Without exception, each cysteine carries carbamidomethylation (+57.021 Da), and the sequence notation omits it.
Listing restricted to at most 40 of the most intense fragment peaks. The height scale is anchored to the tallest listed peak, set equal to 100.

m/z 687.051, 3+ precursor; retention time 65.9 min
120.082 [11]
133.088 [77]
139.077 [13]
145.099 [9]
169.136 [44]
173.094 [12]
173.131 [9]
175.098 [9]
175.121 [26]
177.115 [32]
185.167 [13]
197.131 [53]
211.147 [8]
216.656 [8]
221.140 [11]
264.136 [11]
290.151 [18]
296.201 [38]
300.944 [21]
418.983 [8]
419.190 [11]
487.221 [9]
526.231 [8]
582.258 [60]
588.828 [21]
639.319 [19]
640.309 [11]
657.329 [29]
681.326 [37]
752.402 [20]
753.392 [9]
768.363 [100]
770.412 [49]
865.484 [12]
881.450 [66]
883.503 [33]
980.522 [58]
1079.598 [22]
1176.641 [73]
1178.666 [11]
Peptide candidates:
- TADQAGLIIPVVISVYEDR, 99%
Monoisotopic mass: 2058.0997 Da
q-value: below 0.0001
Fragment assignments:
- a2+, 145.099
- int. PV-CO, 169.136
- b2+, 173.094
- y1+, 175.121
- int. PV, 197.131
- int. IP, 211.147
- y2+, 290.151
- int. PVV, 296.201
- y3+, 419.190
- b5+, 487.221
- b6-H2O+, 526.231
- y4+, 582.258
- y10++, 588.828
- b7-H2O+, 639.319
- b7-NH3+, 640.309
- b7+, 657.329
- y5+, 681.326
- b8-H2O+, 752.402
- b8-NH3+, 753.392
- y6+, 768.363
- b8+, 770.412
- b9-H2O+, 865.484
- y7+, 881.450
- b9+, 883.503
- y8+, 980.522
- y9+, 1079.598
- y10+, 1176.641

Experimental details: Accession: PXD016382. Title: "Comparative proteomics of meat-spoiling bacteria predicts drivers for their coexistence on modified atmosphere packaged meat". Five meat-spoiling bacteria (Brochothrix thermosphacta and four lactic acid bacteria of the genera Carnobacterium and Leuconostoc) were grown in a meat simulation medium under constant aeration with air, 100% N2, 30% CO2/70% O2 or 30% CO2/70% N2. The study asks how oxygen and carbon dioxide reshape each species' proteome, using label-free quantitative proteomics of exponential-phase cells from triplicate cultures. Protease for the digest: trypsin. Acquired on Q Exactive HF-X with HCD.